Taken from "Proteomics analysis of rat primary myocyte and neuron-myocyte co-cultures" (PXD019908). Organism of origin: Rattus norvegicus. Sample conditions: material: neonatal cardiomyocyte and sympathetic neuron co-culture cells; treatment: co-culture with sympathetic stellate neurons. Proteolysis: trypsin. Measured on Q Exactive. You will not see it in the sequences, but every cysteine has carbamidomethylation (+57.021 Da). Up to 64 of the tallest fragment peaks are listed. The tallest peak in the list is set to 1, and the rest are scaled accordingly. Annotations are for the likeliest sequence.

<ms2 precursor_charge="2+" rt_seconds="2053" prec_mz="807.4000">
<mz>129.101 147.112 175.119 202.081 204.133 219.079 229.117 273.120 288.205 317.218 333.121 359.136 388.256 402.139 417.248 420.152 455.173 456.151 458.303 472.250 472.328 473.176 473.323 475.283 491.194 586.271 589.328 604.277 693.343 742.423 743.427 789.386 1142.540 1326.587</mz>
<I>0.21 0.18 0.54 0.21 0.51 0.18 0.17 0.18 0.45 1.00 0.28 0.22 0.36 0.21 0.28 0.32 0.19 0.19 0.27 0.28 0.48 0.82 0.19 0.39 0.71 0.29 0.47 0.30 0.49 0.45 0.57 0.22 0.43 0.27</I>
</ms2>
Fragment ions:
m/z 175.119: y1+
m/z 288.205: y2+
m/z 417.248: y3+
m/z 1142.540: y10+
m/z 693.343: y12++
m/z 229.117: b2+
m/z 472.250: b4+
m/z 1326.587: b12+
Possible identities:
1. VESRPEAQGQDEIR [strong, 90%]
Mods: none
Chemical formula: C65H108N22O26
Explained intensity: 24%
Backbone bonds with an ion: 5 of 13
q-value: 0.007
Protein's organism: Rattus norvegicus
Stretches of unproven order: V1-E2, S3-R4, P5-D11